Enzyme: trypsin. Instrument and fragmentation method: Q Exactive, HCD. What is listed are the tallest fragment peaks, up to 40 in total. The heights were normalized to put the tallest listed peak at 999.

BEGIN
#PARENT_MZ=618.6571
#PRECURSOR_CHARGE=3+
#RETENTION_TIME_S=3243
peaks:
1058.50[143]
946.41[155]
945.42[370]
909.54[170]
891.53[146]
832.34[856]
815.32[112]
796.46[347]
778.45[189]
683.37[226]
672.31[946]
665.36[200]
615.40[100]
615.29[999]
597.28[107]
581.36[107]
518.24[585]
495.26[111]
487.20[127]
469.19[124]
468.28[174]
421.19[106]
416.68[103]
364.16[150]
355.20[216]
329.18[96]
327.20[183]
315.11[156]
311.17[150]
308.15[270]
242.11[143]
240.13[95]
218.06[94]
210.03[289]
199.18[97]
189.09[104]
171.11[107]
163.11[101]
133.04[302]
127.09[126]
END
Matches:
  LGLSAPSGILLC(cam)GPPGC(cam)GK, probability 99%
PTMs: carbamidomethylation on C12 and carbamidomethylation on C17
Monoisotopic mass: 1852.9539 Da
Mass error: -2.4 ppm
Backbone bonds with an ion: 10 of 18
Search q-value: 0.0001
Observed mass: 1852.949 Da
Residues whose order the peaks leave open: L1-G2, L3-G8, C17-K19
Fragment assignments: 364.16: y3 +C(cam)GK; 421.19: y4 +G; 518.24: y5 +P; 615.29: y6 +P; 308.15: y6 2+; 672.31: y7 +G; 832.34: y8 +C(cam); 416.68: y8 2+; 1058.50: y10 +LL; 171.11: b2 +LG; 683.37: b8; 796.46: b9 +I; 909.54: b10 +L; 815.32: y8-NH3; 665.36: b8-H2O; 778.45: b9-H2O; 891.53: b10-H2O; 218.06: int(C(cam)G); 242.11: int(PSG); 315.11: int(C(cam)GP); 329.18: int(GLSA); 355.20: int(PSGI); 468.28: int(PSGIL); 469.19: int(PPGC(cam)G); 581.36: int(PSGILL); 133.04: immonium C(cam)